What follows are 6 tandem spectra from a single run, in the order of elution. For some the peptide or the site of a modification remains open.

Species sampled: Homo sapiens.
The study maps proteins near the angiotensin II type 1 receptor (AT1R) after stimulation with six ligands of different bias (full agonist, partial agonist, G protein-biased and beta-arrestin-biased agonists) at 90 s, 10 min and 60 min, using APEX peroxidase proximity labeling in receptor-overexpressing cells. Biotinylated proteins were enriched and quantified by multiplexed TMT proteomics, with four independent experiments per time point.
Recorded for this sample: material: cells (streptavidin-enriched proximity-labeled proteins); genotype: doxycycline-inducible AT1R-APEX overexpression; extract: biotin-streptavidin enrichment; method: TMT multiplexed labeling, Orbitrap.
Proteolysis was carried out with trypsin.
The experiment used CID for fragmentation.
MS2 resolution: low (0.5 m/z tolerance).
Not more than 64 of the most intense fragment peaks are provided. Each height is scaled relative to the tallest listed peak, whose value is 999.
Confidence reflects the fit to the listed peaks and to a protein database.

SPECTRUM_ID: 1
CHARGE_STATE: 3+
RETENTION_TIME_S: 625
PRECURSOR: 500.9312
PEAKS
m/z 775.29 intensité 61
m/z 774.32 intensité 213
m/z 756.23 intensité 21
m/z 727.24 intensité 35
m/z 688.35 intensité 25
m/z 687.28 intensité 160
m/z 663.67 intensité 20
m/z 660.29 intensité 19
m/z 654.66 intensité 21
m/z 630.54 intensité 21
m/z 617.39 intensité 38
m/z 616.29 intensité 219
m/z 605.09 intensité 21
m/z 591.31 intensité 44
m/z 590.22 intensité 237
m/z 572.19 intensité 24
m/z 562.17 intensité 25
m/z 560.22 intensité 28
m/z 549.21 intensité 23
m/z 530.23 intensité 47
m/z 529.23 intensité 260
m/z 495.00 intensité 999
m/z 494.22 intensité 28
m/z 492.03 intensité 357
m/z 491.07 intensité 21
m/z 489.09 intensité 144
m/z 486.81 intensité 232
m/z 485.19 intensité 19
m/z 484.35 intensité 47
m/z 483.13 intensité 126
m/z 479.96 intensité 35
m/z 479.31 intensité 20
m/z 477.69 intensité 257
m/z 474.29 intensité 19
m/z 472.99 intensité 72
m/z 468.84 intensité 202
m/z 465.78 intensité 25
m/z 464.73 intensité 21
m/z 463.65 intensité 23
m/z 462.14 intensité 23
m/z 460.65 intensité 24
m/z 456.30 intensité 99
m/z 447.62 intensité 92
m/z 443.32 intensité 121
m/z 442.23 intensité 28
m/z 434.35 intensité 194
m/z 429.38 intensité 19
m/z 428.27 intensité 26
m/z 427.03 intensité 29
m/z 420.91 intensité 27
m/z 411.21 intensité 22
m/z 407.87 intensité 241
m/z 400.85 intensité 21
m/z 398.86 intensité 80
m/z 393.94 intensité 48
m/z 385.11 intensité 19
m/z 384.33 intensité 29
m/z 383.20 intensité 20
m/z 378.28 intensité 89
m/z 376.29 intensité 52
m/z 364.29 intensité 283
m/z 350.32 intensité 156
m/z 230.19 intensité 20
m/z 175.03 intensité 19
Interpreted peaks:
175.03 y1+ +R
529.23 y5+
616.29 y6+ +S
687.28 y7+ +A
774.32 y8+ +S
456.30 y9++ +H
590.22 b3+ +[TMT6plex]-C[Carbamidomethyl]SL
727.24 b4+ +H
364.29 b4++
407.87 b5++ +S
443.32 b6++ +A
486.81 b7++ +S
572.19 b3-H2O+
434.35 b6-H2O++
477.69 b7-H2O++
447.62 y9-NH3++ or y9-H2O++
495.00 precursor-H2O+++
530.23 y5+ isotope
591.31 b3+ isotope
617.39 y6+ isotope
688.35 y7+ isotope
775.29 y8+ isotope
Assignment: [TMT6plex]-C[Carbamidomethyl]SLHSASPASVR (very high)
Modified residues: a TMT 6/10/11-plex tag on the N-terminus and carbamidomethylation on C1

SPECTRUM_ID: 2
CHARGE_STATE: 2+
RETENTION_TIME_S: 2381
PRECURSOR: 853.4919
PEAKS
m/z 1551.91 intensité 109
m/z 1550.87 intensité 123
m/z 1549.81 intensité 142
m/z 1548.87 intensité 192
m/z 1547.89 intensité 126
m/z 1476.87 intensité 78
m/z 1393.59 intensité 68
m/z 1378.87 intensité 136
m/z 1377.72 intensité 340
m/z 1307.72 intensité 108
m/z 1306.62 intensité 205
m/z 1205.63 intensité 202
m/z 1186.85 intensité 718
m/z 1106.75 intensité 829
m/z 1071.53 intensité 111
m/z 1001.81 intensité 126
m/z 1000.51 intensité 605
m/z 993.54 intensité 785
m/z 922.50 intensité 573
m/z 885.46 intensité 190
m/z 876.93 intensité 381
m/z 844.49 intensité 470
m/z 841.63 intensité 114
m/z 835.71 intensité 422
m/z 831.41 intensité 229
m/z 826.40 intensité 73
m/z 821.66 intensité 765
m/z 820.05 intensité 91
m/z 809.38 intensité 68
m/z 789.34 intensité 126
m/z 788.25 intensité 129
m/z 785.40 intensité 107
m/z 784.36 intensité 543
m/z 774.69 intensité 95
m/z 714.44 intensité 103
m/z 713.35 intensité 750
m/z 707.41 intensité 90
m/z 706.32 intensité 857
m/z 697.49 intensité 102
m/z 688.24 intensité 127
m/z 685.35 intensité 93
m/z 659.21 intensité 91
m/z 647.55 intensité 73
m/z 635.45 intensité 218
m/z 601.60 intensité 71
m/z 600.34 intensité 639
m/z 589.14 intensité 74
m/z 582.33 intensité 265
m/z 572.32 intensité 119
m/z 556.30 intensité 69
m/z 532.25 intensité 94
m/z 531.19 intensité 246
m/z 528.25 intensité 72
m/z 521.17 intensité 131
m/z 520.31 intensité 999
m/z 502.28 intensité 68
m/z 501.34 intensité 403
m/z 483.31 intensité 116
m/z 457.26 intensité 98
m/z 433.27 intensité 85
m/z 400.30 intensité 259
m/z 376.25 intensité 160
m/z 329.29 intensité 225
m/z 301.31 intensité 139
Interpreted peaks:
376.25 y1+ +K[TMT6plex]
433.27 y2+ +G
520.31 y3+ +S
635.45 y4+ +D
706.32 y5+ +A
821.66 y6+ +D
922.50 y7+ +T
993.54 y8+ +A
1106.75 y9+ +L
1205.63 y10+ +V
1306.62 y11+ +T
1377.72 y12+ +A
329.29 b1+ +[TMT6plex]-V
400.30 b2+ +A
501.34 b3+ +T
600.34 b4+ +V
713.35 b5+ +L
784.36 b6+ +A
885.46 b7+ +T
1000.51 b8+ +D
1071.53 b9+ +A
1186.85 b10+ +D
483.31 b3-H2O+
582.33 b4-H2O+
301.31 a1+
572.32 a4+
685.35 a5+
844.49 precursor-H2O++
521.17 y3+ isotope
707.41 y5+ isotope
714.44 b5+ isotope
785.40 b6+ isotope
1307.72 y11+ isotope
1378.87 y12+ isotope
Assignment: [TMT6plex]-VATVLATDADSGK[TMT6plex] (very high)
Modified residues: a TMT 6/10/11-plex tag on the N-terminus and a TMT 6/10/11-plex tag on K13

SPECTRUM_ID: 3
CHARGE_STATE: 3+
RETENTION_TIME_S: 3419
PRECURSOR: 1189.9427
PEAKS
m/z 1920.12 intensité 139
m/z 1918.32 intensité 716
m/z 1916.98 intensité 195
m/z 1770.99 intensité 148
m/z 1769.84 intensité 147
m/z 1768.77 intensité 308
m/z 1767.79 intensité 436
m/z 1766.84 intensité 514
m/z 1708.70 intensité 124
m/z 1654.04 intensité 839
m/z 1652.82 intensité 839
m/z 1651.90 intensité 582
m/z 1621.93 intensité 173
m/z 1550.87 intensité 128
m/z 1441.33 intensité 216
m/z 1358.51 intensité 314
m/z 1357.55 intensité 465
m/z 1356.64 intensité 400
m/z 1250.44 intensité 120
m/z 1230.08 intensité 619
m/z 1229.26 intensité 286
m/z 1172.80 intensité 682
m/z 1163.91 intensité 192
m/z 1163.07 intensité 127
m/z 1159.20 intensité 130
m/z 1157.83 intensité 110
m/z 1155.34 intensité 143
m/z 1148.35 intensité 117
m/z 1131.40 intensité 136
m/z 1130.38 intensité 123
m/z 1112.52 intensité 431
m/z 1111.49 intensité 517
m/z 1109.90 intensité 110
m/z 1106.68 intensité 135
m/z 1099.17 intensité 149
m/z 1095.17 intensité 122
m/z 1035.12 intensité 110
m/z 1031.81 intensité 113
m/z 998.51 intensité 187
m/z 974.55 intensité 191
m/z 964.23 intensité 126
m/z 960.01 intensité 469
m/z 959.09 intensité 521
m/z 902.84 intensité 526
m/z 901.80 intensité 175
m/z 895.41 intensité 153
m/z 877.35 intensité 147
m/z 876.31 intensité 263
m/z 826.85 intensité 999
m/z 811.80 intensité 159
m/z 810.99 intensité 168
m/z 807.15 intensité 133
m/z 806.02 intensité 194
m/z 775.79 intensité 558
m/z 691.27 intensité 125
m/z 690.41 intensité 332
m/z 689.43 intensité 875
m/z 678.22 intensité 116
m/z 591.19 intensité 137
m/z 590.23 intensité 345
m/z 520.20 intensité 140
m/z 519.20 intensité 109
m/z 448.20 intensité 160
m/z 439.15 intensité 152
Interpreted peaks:
876.31 y7+
1356.64 y13+
1651.90 y16+ +PPT
826.85 y16++
1229.26 y24++
448.20 b2+ +[TMT6plex]-AF
519.20 b3+ +A
590.23 b4+ +A
689.43 b5+ +V
1111.49 b9+
775.79 b13++
810.99 b14++ +A
895.41 b16++ +PA
1916.98 b17+ +Q
959.09 b17++
1106.68 b20++ +PPT
1155.34 b21++ +P
998.51 b18-H2O++
974.55 b8+ or y19++
591.19 b4+ isotope
690.41 b5+ isotope
877.35 y7+ isotope
1112.52 b9+ isotope
Assignment: [TMT6plex]-AFAAVPTSHPPEDAPAQPPTPGPAASPEQLSFR (high)
Modified residues: a TMT 6/10/11-plex tag on the N-terminus

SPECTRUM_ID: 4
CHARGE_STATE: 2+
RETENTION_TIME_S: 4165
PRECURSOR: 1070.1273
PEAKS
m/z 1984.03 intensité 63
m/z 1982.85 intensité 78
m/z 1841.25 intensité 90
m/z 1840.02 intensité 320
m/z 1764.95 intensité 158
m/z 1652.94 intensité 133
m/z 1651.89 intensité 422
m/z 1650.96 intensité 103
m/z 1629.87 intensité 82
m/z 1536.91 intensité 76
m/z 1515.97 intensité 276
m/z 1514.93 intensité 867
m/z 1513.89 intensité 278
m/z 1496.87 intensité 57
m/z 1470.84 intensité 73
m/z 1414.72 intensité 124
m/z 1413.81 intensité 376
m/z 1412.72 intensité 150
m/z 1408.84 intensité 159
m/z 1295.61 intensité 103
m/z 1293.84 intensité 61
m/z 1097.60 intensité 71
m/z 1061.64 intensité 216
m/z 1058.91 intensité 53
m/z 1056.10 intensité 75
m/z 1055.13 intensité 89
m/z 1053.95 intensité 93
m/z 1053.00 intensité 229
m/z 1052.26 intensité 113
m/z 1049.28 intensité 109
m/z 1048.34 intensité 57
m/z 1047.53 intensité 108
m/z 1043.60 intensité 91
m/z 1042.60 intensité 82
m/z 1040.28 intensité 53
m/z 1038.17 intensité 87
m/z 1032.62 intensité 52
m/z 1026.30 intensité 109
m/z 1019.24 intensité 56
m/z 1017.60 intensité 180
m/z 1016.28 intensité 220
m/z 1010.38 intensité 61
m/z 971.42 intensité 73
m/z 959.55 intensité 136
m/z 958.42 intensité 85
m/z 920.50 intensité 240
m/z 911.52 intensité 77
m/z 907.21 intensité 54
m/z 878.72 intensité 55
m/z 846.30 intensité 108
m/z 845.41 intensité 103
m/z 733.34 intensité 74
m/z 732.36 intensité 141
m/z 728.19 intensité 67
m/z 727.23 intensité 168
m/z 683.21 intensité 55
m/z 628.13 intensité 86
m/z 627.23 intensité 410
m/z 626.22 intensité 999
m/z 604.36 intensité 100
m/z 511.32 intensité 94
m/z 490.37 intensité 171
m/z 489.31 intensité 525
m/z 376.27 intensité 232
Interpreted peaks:
376.27 y1+ +K[TMT6plex]
489.31 y2+ +I
604.36 y3+ +D
732.36 y4+ +Q
845.41 y5+ +I
958.42 y6+ +L
1412.72 y10+
1513.89 y11+ +T
920.50 y14++ +PID
511.32 b3+ +[TMT6plex]-API
626.22 b4+ +D
727.23 b5+ +T
1650.96 b13+
1496.87 y11-NH3+
490.37 y2+ isotope
627.23 b4+ isotope
728.19 b5+ isotope
733.34 y4+ isotope
Assignment: [TMT6plex]-APIDTPTQQLIQDIK[TMT6plex] (very high)
Modified residues: a TMT 6/10/11-plex tag on the N-terminus and a TMT 6/10/11-plex tag on K15

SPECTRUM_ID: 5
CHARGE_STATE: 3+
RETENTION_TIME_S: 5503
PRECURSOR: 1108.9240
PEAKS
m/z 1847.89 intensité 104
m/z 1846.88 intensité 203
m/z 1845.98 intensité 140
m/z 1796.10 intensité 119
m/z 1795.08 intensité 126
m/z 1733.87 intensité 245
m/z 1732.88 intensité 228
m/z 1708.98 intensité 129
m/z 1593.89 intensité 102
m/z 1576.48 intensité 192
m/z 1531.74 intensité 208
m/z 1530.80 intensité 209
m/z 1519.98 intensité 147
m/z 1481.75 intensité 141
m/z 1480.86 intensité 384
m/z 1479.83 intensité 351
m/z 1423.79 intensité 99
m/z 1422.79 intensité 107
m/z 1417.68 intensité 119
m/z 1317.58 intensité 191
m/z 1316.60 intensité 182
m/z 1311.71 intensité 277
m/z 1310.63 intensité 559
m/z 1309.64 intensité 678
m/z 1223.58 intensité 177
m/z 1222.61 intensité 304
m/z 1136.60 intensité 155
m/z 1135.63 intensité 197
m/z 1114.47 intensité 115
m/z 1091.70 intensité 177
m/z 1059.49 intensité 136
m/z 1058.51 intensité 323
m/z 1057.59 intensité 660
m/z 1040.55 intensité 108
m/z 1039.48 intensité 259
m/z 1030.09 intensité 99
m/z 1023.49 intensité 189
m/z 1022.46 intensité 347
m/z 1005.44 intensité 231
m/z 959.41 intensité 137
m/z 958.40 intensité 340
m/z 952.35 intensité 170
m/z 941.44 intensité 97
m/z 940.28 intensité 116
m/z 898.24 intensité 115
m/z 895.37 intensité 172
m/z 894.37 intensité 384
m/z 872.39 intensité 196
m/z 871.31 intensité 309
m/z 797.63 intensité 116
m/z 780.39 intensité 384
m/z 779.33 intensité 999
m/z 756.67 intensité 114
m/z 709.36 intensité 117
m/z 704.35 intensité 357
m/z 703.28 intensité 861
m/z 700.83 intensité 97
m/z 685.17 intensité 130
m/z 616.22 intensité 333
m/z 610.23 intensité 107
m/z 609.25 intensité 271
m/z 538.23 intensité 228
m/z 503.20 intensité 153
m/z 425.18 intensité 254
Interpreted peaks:
425.18 y3+ +HIR
538.23 y4+ +L
609.25 y5+ +A
779.33 y7+ +GL
894.37 y8+ +D
1022.46 y9+ +Q
1135.63 y10+ +L
1222.61 y11+ +S
1309.64 y12+ +S
1422.79 y13+ +I
1479.83 y14+ +G
756.67 y22+++
503.20 b3+ +[TMT6plex]-EGS
616.22 b4+ +L
703.28 b5+ +S
871.31 b7+ +PA
958.40 b8+ +S
1057.59 b9+ +V
1114.47 b10+ +G
1316.60 b12+ +SD
1417.68 b13+ +T
1530.80 b14+ +L
1732.88 b16+ +SD
1845.98 b17+ +L
952.35 b18++ +G
1039.48 b9-H2O+
1005.44 y9-NH3+ or y19++
610.23 y5+ isotope
704.35 b5+ isotope
780.39 y7+ isotope
872.39 b7+ isotope
895.37 y8+ isotope
959.41 b8+ isotope
1023.49 y9+ isotope
1040.55 b9-H2O+ isotope
1058.51 b9+ isotope
1136.60 y10+ isotope
1223.58 y11+ isotope
1310.63 y12+ isotope
1423.79 y13+ isotope
1480.86 y14+ isotope
1531.74 b14+ isotope
1733.87 b16+ isotope
Assignment: [TMT6plex]-EGSLSPASVGSDTLSDLGISSLQDGLALHIR (very high)
Modified residues: a TMT 6/10/11-plex tag on the N-terminus

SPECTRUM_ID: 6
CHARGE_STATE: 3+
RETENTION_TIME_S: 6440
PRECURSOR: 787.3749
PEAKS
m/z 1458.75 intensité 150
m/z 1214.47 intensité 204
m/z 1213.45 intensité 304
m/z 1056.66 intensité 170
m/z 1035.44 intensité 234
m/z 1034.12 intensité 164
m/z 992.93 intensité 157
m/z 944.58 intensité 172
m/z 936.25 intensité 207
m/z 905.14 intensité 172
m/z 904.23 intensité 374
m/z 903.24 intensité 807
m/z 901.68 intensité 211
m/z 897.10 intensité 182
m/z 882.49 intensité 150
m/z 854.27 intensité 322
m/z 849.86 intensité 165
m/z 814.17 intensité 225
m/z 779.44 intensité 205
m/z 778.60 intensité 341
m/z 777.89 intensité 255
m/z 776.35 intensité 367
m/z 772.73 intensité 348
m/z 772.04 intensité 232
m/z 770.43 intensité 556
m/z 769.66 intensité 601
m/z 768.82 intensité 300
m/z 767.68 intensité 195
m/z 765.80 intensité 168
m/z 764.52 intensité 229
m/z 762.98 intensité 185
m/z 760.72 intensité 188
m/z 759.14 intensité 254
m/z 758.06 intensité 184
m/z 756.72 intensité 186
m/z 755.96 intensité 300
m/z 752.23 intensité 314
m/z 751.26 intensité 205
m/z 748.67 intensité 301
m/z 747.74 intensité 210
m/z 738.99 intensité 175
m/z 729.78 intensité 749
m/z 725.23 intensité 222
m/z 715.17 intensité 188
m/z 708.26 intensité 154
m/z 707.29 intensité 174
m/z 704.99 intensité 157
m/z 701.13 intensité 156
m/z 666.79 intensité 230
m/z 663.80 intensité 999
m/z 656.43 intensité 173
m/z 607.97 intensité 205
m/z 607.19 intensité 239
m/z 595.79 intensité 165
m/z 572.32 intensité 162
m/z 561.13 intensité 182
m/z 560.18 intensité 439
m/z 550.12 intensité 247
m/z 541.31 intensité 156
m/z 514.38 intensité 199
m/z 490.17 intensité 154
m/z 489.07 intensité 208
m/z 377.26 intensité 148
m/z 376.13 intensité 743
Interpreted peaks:
560.18 y5+
903.24 y8+ +PDM
1213.45 b9+
607.19 b9++
663.80 b10++ +I
729.78 b11++ +M
777.89 b12++ +P
768.82 b12-H2O++
561.13 y5+ isotope
904.23 y8+ isotope
1214.47 b9+ isotope
Assignment: [TMT6plex]-YGIGYLMADIMPDMPESDL (low)